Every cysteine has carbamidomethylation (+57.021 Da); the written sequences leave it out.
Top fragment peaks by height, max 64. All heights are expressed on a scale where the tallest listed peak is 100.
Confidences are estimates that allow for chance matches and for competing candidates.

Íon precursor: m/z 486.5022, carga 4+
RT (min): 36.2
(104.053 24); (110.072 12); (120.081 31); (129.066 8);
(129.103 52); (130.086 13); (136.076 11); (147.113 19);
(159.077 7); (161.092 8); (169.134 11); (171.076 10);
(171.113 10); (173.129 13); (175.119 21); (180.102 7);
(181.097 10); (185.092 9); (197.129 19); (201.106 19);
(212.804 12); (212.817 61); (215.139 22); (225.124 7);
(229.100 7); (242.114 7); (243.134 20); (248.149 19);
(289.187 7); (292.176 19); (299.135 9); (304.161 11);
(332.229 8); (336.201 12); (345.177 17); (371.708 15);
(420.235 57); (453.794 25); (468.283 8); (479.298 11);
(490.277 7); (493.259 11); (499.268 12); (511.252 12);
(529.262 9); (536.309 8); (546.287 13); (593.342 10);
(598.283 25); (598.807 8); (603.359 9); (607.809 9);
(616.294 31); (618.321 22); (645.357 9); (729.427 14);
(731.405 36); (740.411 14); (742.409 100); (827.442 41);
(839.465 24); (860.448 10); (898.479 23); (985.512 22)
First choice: KTDPSSLGATSASFNFGKK, probability 99%
Monoisotopic mass: 1941.9796 Da
Bond coverage: 12 of 18
Source protein: Nuclear pore complex protein Nup50 (NUP50, Q9UKX7)
Organism: Homo sapiens
Order not fixed by the main ion series: K1-D3, P4-S5, G8-T10, G17-K18
Fragment ions:
* 120.081 = immonium F
* 129.103 = y1-H2O
* 130.086 = y1-NH3
* 147.113 = y1
* 332.229 = y3
* 345.177 = b3
* 479.298 = y4
* 493.259 = y9(2+)
* 511.252 = b5-H2O
* 529.262 = b5
* 593.342 = y5
* 598.283 = b6-H2O
* 598.807 = y12-H2O(2+)
* 607.809 = y12(2+)
* 616.294 = b6
* 740.411 = y6
* 827.442 = y7
* 898.479 = y8
* 985.512 = y9

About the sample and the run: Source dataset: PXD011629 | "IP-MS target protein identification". Sample conditions: material: SDS-PAGE gel band of immunoprecipitate; treatment: immunoprecipitation with monoclonal antibody; extract: antibody pull-down, in-gel digest. Cleaved with trypsin. Peptide fragmentation: HCD.